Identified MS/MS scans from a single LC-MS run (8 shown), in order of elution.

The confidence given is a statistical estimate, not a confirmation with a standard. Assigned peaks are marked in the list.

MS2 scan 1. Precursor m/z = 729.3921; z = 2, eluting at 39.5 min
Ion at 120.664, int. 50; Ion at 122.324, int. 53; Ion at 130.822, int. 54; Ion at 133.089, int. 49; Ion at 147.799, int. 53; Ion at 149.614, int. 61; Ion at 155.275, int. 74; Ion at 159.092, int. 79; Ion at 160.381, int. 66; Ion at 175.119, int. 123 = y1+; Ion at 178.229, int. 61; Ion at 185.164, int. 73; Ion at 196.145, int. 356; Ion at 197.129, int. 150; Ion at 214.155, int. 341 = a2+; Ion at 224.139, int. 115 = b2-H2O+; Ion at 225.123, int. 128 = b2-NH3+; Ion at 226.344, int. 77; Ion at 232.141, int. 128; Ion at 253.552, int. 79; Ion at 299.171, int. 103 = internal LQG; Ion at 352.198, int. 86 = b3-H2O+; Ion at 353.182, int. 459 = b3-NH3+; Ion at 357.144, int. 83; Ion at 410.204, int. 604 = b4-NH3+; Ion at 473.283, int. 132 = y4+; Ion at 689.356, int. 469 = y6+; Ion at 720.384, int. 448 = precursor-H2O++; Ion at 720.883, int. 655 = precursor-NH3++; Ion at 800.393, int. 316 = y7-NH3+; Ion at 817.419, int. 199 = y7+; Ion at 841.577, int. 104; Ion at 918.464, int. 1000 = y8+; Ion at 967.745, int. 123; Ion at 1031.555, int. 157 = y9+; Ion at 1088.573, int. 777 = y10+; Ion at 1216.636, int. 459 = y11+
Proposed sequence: QLQGLTQSEQGLR (prob. 0.99)
Modifications: none
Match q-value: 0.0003

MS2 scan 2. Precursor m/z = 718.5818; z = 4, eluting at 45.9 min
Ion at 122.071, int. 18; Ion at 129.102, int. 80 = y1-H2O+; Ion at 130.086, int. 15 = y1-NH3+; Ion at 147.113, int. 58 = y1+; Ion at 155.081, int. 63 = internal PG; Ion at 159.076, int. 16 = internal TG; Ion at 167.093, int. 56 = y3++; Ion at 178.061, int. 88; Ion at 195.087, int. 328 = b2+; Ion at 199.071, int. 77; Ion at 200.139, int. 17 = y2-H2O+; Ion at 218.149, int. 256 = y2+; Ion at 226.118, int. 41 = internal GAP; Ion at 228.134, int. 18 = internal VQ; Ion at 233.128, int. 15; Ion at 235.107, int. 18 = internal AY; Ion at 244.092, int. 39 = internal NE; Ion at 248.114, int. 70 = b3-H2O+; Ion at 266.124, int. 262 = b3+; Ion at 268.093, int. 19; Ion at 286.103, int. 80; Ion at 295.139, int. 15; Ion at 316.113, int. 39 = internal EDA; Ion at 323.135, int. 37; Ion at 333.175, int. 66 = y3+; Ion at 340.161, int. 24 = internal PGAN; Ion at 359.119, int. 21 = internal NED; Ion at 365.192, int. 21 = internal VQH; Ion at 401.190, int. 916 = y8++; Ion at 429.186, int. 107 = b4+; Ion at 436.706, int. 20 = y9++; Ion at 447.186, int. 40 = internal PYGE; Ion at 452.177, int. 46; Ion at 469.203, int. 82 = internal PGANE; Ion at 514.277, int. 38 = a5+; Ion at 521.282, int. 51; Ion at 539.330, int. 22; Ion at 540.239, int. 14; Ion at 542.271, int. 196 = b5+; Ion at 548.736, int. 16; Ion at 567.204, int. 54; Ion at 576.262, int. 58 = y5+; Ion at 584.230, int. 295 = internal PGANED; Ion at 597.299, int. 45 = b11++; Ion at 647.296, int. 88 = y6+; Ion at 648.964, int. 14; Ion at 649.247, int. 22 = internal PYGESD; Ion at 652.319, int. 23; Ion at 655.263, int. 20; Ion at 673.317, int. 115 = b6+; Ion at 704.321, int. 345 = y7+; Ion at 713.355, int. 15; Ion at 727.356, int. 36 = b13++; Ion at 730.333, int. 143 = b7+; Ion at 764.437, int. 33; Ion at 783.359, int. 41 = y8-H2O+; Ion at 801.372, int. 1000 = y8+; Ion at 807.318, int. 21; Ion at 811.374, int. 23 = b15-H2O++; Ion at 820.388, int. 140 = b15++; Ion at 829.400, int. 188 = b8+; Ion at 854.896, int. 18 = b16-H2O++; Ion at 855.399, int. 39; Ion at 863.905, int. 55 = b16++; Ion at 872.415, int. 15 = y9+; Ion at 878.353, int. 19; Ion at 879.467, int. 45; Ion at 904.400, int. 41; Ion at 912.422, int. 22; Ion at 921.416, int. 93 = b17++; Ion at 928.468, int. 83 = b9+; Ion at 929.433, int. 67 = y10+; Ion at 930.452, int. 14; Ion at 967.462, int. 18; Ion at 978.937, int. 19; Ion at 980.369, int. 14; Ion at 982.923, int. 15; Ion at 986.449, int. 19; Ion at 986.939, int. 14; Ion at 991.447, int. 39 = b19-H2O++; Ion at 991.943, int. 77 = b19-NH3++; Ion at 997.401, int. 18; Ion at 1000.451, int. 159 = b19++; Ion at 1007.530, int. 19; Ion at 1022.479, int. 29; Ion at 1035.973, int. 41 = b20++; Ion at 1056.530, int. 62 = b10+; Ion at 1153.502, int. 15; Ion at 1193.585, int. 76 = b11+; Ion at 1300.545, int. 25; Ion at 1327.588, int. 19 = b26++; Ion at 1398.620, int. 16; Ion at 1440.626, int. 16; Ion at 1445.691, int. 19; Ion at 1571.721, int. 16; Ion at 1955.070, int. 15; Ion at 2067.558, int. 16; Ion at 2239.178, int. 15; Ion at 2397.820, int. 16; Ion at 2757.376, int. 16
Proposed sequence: GHAYLMGVVQHPYGESDTGAPGANEDAK (prob. 0.99)
Modifications: none
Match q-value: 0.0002

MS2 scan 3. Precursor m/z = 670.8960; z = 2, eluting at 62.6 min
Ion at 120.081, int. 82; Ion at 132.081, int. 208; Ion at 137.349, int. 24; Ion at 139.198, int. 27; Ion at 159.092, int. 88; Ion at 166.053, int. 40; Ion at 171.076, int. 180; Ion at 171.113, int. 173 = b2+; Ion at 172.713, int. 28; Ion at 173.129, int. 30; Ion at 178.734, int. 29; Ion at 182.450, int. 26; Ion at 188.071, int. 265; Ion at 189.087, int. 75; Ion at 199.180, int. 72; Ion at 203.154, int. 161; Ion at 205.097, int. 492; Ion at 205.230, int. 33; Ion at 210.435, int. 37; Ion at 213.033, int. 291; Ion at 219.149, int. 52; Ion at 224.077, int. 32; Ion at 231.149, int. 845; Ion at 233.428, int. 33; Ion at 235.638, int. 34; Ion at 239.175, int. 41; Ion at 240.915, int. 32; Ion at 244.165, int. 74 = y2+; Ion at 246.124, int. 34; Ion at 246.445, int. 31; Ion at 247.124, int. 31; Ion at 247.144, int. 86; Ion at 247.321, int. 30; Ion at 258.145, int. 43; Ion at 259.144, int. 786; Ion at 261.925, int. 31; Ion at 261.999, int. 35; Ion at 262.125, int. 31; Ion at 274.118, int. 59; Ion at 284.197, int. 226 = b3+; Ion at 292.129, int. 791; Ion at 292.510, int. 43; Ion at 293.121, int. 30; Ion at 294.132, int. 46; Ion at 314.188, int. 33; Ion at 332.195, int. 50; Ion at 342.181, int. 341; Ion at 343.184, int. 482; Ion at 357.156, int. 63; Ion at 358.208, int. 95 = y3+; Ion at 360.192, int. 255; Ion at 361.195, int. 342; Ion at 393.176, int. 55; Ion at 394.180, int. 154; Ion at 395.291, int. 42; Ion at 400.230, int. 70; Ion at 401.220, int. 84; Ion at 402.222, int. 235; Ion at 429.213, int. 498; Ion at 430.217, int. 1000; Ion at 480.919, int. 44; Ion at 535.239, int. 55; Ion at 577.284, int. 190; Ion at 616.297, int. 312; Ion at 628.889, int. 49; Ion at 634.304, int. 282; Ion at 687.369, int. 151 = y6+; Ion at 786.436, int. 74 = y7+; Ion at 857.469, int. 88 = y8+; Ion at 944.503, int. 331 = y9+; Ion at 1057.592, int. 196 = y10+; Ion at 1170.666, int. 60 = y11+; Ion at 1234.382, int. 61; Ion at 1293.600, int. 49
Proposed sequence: VAILSAVETVNPK (prob. 0.90)
Modifications: none
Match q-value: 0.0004

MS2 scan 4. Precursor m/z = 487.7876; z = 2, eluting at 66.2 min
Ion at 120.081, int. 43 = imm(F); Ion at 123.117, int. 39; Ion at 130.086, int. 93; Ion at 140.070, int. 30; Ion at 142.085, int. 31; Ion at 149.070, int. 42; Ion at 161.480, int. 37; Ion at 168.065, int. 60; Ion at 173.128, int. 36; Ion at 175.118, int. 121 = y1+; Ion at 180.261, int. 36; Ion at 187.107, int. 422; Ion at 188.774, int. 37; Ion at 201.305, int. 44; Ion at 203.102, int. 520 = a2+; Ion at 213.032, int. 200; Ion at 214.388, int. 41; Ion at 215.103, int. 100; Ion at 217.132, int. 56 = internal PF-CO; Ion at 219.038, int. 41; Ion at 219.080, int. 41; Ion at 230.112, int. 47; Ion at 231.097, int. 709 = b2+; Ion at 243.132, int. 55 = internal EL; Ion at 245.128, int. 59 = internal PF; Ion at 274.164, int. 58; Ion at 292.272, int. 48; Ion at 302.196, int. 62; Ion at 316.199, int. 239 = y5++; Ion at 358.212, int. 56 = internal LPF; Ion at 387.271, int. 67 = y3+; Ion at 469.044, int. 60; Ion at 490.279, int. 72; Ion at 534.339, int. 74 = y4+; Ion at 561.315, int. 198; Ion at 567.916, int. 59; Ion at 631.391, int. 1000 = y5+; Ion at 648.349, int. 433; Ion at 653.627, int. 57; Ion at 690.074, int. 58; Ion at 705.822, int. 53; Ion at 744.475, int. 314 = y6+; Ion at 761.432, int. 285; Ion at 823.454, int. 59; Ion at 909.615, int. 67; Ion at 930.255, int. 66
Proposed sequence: TELPFIVR (prob. 0.99)
Modifications: none
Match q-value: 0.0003
Another precursor seems to contribute: DVLSAAMLR (2+), giving 215.103 b2+ | 490.279 y4+ | 561.315 y5+ | 648.349 y6+ | 761.432 y7+

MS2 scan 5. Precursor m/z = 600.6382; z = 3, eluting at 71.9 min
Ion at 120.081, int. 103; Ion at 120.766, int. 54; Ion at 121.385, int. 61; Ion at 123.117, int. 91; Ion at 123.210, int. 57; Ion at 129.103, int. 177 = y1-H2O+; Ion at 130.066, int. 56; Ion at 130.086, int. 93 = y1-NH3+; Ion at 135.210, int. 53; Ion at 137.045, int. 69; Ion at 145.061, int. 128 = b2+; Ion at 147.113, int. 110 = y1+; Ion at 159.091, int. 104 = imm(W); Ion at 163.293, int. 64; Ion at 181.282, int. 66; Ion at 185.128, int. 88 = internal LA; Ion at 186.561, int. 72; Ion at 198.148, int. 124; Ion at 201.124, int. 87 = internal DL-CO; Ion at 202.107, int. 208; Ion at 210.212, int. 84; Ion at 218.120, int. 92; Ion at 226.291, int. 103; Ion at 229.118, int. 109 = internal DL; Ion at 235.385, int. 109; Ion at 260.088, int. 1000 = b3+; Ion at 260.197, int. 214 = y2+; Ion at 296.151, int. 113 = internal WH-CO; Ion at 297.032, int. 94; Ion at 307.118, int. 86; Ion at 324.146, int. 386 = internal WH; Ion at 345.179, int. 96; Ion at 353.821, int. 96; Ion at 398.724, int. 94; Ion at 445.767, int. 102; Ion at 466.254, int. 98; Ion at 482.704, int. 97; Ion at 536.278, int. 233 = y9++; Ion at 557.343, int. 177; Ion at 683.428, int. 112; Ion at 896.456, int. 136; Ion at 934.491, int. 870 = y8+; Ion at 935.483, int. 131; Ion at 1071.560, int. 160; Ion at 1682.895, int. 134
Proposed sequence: SGDLAVWHPDGYLEIK (prob. 0.90)
Modifications: none
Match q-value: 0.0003

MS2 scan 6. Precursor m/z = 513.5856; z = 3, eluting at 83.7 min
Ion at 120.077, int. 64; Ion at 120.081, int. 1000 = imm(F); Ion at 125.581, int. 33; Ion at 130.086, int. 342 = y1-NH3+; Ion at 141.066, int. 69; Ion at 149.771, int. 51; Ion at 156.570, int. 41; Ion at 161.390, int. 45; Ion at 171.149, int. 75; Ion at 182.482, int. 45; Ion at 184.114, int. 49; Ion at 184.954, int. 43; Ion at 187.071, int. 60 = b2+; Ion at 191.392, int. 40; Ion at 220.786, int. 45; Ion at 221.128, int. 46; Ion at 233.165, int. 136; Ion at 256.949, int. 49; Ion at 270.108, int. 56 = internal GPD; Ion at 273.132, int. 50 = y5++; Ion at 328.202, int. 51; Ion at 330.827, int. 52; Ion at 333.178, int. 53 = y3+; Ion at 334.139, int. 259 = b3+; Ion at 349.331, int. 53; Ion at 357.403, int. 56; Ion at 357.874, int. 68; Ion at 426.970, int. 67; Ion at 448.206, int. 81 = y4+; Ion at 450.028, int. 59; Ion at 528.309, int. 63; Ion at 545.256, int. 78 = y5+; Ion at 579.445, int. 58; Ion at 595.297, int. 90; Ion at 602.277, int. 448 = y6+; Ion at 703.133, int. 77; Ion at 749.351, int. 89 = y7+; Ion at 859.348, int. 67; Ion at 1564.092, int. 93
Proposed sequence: ADFILETFGPDADK (prob. 0.99)
Modifications: none
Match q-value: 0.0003

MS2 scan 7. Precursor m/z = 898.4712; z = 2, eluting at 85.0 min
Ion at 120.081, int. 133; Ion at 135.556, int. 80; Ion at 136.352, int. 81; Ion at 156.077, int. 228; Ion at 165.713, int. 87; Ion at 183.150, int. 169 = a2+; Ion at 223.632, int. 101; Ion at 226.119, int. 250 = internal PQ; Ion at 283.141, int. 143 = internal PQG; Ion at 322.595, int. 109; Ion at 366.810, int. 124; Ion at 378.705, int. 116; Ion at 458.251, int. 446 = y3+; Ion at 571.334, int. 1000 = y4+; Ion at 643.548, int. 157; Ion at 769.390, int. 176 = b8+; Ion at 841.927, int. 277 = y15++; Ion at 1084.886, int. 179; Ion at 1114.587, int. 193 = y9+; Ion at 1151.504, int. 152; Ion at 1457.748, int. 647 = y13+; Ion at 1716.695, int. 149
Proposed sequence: LPQGQSASLDLDLPWR (prob. 0.90)
Modifications: none
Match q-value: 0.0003

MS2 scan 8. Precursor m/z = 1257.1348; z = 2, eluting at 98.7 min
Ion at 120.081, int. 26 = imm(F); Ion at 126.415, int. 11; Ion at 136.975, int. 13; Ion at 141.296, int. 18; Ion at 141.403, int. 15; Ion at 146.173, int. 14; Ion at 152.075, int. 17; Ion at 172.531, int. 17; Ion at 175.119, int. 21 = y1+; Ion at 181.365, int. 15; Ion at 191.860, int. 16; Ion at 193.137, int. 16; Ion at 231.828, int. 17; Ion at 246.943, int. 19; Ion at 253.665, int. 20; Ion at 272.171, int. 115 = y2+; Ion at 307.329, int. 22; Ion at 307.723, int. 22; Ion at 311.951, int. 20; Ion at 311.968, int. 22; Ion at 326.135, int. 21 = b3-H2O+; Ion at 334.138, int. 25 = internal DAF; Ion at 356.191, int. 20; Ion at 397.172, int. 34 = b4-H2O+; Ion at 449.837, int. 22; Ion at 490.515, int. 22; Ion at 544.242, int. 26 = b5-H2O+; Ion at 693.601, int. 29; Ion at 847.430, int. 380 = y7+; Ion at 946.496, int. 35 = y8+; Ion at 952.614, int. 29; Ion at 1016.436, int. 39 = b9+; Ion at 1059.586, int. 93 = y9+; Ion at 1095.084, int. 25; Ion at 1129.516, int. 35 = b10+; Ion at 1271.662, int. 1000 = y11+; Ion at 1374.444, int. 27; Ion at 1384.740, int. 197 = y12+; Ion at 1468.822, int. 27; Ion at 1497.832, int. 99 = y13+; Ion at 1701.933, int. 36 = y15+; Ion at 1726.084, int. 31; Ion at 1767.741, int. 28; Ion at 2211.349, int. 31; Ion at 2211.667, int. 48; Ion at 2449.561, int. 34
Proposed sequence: EVDAFYSGFLIPDLVPVSYEPR (prob. 0.90)
Modifications: none
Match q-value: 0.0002

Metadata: Species sampled: Candidatus Thiodictyon syntrophicum str. Cad16. Purple sulfur bacterium str. Cad16T cultures were incubated in dialysis bags in the Lake Cadagno chemocline for three months. Samples were taken during day (light) and night (dark) to compare the proteome by label-free quantitative proteomics. The sample: strain: Cad16T; genome: GCA_002813775.1; material: cells from in situ dialysis bag culture; medium: autotrophic Pfennig's medium II; setting: Lake Cadagno chemocline, in situ. Proteins were proteolysed with trypsin. Tandem mass spectra were obtained on Q Exactive by means of HCD fragmentation.